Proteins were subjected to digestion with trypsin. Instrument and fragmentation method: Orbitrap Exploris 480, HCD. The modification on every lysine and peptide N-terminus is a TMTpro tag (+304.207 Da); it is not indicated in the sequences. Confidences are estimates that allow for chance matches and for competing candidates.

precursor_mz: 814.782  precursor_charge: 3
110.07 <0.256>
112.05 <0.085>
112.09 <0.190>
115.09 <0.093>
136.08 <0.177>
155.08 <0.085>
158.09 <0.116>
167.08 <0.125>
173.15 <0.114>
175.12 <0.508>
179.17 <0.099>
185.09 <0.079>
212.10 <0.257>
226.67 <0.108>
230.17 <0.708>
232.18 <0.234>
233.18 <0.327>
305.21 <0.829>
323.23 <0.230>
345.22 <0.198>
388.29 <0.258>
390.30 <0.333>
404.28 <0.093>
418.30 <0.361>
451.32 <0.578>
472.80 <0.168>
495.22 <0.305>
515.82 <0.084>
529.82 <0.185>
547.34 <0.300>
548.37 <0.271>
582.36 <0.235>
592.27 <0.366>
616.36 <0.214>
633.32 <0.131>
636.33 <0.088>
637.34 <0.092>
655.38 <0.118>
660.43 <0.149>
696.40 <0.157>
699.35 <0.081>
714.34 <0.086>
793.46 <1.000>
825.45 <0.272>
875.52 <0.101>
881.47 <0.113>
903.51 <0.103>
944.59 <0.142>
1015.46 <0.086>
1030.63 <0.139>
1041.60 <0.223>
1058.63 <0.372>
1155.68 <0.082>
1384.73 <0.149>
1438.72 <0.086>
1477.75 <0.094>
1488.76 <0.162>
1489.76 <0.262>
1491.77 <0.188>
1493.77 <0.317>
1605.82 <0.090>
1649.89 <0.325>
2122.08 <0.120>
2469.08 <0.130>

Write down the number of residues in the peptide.
It contains 16 residues.

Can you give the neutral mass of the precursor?
By the relation M = (m/z − 1.00728) × 3, M is 2441.324 Da.

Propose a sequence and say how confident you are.
IELQRNPPPNADPNMK (prob. 99%)

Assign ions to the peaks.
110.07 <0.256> n/a
112.05 <0.085> n/a
112.09 <0.190> R-NH3 immonium
115.09 <0.093> n/a
136.08 <0.177> n/a
155.08 <0.085> n/a
158.09 <0.116> n/a
167.08 <0.125> n/a
173.15 <0.114> n/a
175.12 <0.508> n/a
179.17 <0.099> n/a
185.09 <0.079> n/a
212.10 <0.257> n/a
226.67 <0.108> n/a
230.17 <0.708> n/a
232.18 <0.234> n/a
233.18 <0.327> n/a
305.21 <0.829> intact tag
323.23 <0.230> n/a
345.22 <0.198> n/a
388.29 <0.258> n/a
390.30 <0.333> a1
404.28 <0.093> n/a
418.30 <0.361> b1
451.32 <0.578> y1
472.80 <0.168> b5^2+
495.22 <0.305> internal PPNAD
515.82 <0.084> n/a
529.82 <0.185> b6^2+
547.34 <0.300> b2
548.37 <0.271> n/a
582.36 <0.235> y2
592.27 <0.366> internal PPPNAD
616.36 <0.214> n/a
633.32 <0.131> n/a
636.33 <0.088> n/a
637.34 <0.092> n/a
655.38 <0.118> n/a
660.43 <0.149> b3
696.40 <0.157> y3
699.35 <0.081> n/a
714.34 <0.086> n/a
793.46 <1.000> y4
825.45 <0.272> b12^2+
875.52 <0.101> n/a
881.47 <0.113> n/a
903.51 <0.103> n/a
944.59 <0.142> b5
1015.46 <0.086> n/a
1030.63 <0.139> a6
1041.60 <0.223> b6-NH3
1058.63 <0.372> b6
1155.68 <0.082> b7
1384.73 <0.149> y10
1438.72 <0.086> n/a
1477.75 <0.094> n/a
1488.76 <0.162> n/a
1489.76 <0.262> n/a
1491.77 <0.188> n/a
1493.77 <0.317> n/a
1605.82 <0.090> n/a
1649.89 <0.325> b12
2122.08 <0.120> n/a
2469.08 <0.130> n/a